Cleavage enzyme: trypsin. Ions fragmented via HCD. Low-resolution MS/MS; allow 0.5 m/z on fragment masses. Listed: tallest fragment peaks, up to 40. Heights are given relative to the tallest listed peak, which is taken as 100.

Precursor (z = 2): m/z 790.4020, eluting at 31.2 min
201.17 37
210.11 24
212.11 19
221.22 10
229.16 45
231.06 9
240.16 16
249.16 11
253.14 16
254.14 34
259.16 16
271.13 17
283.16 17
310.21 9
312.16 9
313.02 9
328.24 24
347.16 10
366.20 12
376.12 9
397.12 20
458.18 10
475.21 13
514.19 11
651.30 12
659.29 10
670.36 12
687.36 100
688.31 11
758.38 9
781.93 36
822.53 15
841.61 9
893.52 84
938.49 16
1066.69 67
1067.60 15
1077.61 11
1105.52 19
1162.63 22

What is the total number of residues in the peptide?
The peptide is 14 residues long.

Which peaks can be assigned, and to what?
347.16 = y3 +ATR, 822.53 = y7, 893.52 = y8 +A, 1162.63 = y11 +GPD, 271.13 = b2 +NR, 687.36 = b6, 758.38 = b7 +A, 259.16 = y2-NH3, 253.14 = b2-H2O, 254.14 = b2-NH3, 670.36 = b6-NH3, 659.29 = a6, 458.18 = b4-NH3 or y4-NH3, 475.21 = y4 or b4, 1105.52 = y10 or b10, 688.31 = b6 13C

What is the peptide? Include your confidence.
{"NRFGPDAFTVQATR": "near certain, 99%"}

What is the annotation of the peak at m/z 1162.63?
m/z 1162.63 represents y11, namely the last 11 residues (GPDAFTVQATR), charge 1+.